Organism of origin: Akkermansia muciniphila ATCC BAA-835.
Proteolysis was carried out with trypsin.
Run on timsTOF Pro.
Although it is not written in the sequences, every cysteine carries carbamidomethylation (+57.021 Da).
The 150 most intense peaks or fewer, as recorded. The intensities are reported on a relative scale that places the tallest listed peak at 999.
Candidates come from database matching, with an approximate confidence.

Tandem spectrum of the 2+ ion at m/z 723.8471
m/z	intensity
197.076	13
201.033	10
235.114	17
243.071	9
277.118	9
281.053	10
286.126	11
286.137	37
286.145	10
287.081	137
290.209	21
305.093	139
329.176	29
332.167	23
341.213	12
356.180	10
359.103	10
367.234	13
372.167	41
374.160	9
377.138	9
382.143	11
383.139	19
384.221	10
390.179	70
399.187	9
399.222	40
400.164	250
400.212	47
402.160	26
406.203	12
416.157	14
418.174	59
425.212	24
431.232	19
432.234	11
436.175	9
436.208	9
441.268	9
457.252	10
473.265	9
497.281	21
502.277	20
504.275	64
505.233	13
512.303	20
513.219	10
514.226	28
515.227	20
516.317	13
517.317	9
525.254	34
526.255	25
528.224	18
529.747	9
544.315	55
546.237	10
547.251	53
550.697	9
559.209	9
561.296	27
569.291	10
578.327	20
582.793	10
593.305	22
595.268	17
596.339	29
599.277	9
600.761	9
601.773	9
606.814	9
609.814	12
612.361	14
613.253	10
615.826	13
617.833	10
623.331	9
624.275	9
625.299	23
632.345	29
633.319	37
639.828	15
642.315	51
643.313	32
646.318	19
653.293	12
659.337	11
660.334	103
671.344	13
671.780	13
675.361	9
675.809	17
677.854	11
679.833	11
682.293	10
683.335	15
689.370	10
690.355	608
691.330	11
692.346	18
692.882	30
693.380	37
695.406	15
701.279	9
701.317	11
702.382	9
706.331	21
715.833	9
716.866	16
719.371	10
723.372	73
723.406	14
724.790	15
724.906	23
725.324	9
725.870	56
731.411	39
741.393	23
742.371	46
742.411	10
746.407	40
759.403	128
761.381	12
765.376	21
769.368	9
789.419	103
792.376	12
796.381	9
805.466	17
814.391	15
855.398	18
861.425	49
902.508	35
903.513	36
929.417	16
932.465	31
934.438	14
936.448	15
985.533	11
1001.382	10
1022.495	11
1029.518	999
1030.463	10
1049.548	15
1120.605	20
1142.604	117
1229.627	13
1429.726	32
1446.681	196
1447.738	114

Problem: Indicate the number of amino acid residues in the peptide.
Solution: The peptide has 13 residues.

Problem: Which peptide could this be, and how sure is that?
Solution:
1. GCSIPADLESELR - confident, 99%

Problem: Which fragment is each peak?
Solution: 504.275 = y4, 633.319 = y5, 746.407 = y6, 861.425 = y7, 932.465 = y8, 1029.518 = y9, 1142.604 = y10, 1229.627 = y11, 305.093 = b3, 418.174 = b4, 606.814 = y11-NH3++, 287.081 = b3-H2O, 400.164 = b4-H2O, 390.179 = a4, 1446.681 = prec
Likely co-fragmented peptide: AVDIISSTLAEGDR (2+), giving 286.137 = b3, 399.222 = b4, 512.303 = b5, 660.334 = y6, 761.381 = y7